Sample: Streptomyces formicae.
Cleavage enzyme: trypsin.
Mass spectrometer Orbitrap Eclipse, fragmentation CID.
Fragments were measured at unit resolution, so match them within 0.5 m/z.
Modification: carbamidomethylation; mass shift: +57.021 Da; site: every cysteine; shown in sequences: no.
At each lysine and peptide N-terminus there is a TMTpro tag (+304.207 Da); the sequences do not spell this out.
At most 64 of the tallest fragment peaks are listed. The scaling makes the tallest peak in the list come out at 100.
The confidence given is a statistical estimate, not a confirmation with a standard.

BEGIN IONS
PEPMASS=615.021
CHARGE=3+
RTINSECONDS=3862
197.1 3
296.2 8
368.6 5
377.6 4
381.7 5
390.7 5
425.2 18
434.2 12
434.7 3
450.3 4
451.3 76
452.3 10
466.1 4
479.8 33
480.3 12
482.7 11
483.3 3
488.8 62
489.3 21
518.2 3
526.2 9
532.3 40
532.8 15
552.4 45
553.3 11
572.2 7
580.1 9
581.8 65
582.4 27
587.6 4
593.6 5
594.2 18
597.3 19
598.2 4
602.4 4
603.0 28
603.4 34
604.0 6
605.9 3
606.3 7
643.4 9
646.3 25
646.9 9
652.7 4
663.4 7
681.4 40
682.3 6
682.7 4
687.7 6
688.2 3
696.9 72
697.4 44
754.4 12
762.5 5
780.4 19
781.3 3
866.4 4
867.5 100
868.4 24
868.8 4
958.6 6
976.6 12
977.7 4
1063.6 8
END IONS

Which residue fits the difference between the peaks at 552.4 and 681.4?
Measured gap 129.0 versus residue mass 129.0: a match to glutamate (E).

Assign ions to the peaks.
- 451.3: y1
- 552.4: y2
- 681.4: y3
- 780.4: y4
- 390.7: y4²⁺
- 976.6: y6
- 488.8: y6²⁺
- 754.4: b5
- 867.5: b6
- 482.7: b7²⁺
- 1063.6: b8
- 532.3: b8²⁺
- 581.8: b9²⁺
- 646.3: b10²⁺
- 696.9: b11²⁺
- 663.4: y3-H2O
- 762.5: y4-H2O
- 958.6: y6-H2O
- 479.8: y6-H2O²⁺
- 425.2: b6-H2O²⁺
- 434.2: b6²⁺ or y1-NH3
- 452.3: y1+i
- 553.3: y2+i
- 682.3: y3+i
- 781.3: y4+i
- 868.4: b6+i
- 977.7: y6+i

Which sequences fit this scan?
GSM[+15.9949]TGLPVVETK - 99%

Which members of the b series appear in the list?
b5, b6, b7, b8, b9, b10 and b11.